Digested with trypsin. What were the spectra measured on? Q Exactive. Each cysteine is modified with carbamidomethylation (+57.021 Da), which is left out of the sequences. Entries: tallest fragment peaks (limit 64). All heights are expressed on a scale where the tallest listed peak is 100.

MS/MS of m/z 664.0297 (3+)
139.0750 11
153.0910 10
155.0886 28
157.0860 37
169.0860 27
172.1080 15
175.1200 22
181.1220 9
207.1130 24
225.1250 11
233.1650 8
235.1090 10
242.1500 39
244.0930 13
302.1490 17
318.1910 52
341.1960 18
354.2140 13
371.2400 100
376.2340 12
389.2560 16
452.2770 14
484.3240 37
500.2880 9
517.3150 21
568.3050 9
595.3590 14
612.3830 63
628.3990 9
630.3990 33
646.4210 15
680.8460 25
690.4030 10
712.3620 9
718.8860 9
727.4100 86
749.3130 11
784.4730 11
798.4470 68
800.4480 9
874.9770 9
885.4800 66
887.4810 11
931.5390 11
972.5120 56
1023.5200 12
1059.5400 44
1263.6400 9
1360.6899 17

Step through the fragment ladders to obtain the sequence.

Taking the precursor at m/z 664.0297 with its charge of 3+, we get a neutral mass of 1989.067 Da.

y ions read from the C-terminal end; the starting point is water plus a proton (19.018):
y1 175.1200: +156.1022 = R
y3 371.2400: +196.1200 = a gap consistent with P + V
y4 484.3240: +113.0840 = L/I
y5 612.3830: +128.0590 = Q
y6 727.4100: +115.0270 = D
y7 798.4470: +71.0370 = A
y8 885.4800: +87.0330 = S
y9 972.5120: +87.0320 = S
y10 1059.5400: +87.0280 = S
y12 1263.6400: +204.1000 = a gap consistent with F + G
y13 1360.6899: +97.0499 = P
Spacing between the final y ion and MH+: 629.38 = residues not identified by this step

Take a proton (1.007) as the start and read the b series from the N-terminus:
b2 242.1500: +241.1427 = a gap consistent with L/I + Q
b4 517.3150: +275.1650 = a gap consistent with F + K
b5 630.3990: +113.0840 = L/I
b7 784.4730: +154.0740 = a gap consistent with G + P
b8 931.5390: +147.0660 = F

b 784.4730 plus y 1263.6400 differs from the neutral mass plus two protons by 57.03 = G

What the steps support is [241.1427 Da][275.1650 Da]LPGFSSSADQL[196.1200 Da]R; they leave the rest open. L stands for leucine or isoleucine, which have the same mass.

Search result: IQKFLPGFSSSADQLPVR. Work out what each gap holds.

- IQ: calculated 241.143, observed 241.1427
- KF: calculated 275.163, observed 275.1650
- PV: calculated 196.121, observed 196.1200
Its calculated mass is 1989.068 Da, and the precursor gives 1989.067.

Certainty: 0.99
Annotated peaks: 175.12 y1 | 207.11 internal FS-CO | 225.13 b2-NH3 | 235.11 internal FS | 242.15 b2 | 244.09 internal DQ | 302.15 internal PGF | 354.21 y3-NH3 | 371.24 y3 | 389.26 internal KFL | 484.32 y4 | 500.29 b4-NH3 | 517.32 b4 | 595.36 y5-NH3 | 612.38 y5 | 630.40 b5 | 680.85 y13^2 | 727.41 y6 | 784.47 b7 | 798.45 y7 | 874.98 y16^2 | 885.48 y8 | 931.54 b8 | 972.51 y9 | 1059.54 y10 | 1263.64 y12 | 1360.69 y13